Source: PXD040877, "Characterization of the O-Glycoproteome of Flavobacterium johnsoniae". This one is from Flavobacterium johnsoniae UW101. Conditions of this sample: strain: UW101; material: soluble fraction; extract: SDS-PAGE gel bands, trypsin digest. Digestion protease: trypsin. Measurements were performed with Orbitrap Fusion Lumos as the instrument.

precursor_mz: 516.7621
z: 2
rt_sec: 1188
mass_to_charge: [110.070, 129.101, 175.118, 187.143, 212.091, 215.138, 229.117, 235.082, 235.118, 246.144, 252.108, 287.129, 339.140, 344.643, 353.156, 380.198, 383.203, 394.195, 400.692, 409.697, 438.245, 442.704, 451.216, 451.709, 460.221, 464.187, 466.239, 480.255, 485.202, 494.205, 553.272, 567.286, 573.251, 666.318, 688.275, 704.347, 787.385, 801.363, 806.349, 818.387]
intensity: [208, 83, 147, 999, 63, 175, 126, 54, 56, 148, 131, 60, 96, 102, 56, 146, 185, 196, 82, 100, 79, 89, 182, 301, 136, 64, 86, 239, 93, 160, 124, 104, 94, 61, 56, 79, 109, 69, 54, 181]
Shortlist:
  TINHSPHNL 0.99
Theoretical neutral mass: 1031.5148 Da
Error: -5.0 ppm
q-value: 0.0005
Peptide ends: one end was not made by the enzyme
Ions assigned: y_2 246.14, y_3 383.20, y_4 480.26, y_5 567.29, y_6 704.35, y_7 818.39, y_7++ 409.70, b_2 215.14, b_4 466.24, b_5 553.27, b_7 787.39, b_7++ 394.20, b_8++ 451.22, y_2-NH3 229.12, y_7-NH3 801.36, y_7-H2O++ 400.69, b_8-NH3++ 442.70, a_2 187.14, a_4 438.25, PH internal 235.12, NH internal 252.11, NHS internal 339.14, H immonium 110.07